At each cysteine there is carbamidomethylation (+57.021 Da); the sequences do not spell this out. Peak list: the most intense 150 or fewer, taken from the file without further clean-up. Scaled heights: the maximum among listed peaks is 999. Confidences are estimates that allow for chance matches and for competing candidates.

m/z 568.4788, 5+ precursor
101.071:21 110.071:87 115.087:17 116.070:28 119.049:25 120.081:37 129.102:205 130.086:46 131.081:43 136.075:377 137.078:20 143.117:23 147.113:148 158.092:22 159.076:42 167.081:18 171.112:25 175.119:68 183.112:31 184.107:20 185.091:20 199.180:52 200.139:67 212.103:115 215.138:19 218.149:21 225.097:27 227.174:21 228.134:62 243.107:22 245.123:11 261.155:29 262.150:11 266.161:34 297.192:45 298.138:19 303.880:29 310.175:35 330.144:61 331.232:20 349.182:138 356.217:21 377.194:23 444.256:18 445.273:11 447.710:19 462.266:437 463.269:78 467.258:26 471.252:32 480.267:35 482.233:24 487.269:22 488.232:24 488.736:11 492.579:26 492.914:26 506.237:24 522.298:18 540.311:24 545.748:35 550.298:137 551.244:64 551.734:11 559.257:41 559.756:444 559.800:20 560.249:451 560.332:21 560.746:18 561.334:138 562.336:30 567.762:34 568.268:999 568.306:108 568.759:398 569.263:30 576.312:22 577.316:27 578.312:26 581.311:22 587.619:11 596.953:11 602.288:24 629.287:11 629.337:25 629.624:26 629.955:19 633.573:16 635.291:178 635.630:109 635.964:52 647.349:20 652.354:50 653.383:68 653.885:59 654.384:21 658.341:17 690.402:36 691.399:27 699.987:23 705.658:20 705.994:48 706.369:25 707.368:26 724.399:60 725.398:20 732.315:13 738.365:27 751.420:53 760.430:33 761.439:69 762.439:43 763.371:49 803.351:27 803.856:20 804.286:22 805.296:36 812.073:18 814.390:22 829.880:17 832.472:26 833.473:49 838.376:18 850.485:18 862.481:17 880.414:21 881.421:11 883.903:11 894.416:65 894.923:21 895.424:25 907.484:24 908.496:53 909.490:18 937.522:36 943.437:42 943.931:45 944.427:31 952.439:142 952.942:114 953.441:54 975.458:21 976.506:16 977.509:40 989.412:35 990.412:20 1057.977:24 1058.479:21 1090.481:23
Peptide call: HKTDLNHEN[Deamidated]LKGGDDLDPNYVLSSR
Estimated confidence: 90%
Alternatives: HKTDLN[Deamidated]HENLKGGDDLDPNYVLSSR [5%]
The fragments leave the site open.
Mods: deamidation on N9
Elemental formula: C120H188N36O44
Calculated monoisotopic mass: 2837.3580 Da
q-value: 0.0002
Protein: Creatine kinase M-type (CKM, P06732)
Protein's organism: Homo sapiens
Observed mass: 2837.358 Da
Stretches of unproven order: H1-K2, L5-E8, K11-D15, P18-N19
Peak labels (top candidate):
110.071 → imm(H)
136.075 → imm(Y)
137.078 → imm(Y) isotope
158.092 → y1-NH3
175.119 → y1
184.107 → b3^2+
245.123 → y2-NH3
262.150 → y2
266.161 → b2
349.182 → y3
444.256 → y4-H2O
462.266 → y4
463.269 → y4 isotope
482.233 → b4
488.232 → b8^2+
488.736 → b8^2+ isotope
545.748 → b9^2+
559.257 → b15^3+
561.334 → y5
562.336 → y5 isotope
577.316 → b5-H2O
596.953 → b16^3+
602.288 → b10^2+
635.291 → b17^3+
635.630 → b17^3+ isotope
635.964 → b17^3+ 2nd isotope
705.658 → b19^3+
705.994 → b19^3+ isotope
707.368 → y6-NH3
724.399 → y6
725.398 → y6 isotope
829.880 → b15-NH3^2+
838.376 → b15^2+
943.437 → b17-H2O^2+
943.931 → b17-H2O^2+ isotope
944.427 → b17-H2O^2+ 2nd isotope
952.439 → b17^2+
952.942 → b17^2+ isotope
953.441 → b17^2+ 2nd isotope
975.458 → b8
1057.977 → b19^2+
1058.479 → b19^2+ isotope
1090.481 → b9

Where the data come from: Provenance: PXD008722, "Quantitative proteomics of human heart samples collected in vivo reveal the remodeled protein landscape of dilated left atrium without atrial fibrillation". The sample comes from Homo sapiens. Conditions of this sample: material: right atrium biopsy; clinical group: mitral valve regurgitation; fraction: 3. Peptides were generated by digestion with trypsin. Acquired on Q Exactive with HCD.